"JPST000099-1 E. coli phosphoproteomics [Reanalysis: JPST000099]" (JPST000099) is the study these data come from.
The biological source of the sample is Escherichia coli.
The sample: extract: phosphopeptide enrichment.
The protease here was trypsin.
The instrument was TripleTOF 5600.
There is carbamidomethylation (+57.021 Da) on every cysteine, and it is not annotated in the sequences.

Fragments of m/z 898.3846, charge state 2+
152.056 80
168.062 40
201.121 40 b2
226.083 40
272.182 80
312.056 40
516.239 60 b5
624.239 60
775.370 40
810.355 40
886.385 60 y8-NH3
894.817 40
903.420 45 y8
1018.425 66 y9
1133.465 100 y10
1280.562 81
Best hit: LSEDAFDDQCTGANPR
Est. probability: 90%
Chemical formula: C72H110N22O30S | Matched intensity: 41% | Backbone bonds with an ion: 5 of 15 | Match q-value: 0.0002 | Organism: Escherichia coli | Order not fixed by the main ion series: L1-S2, E3-A5, Q9-R16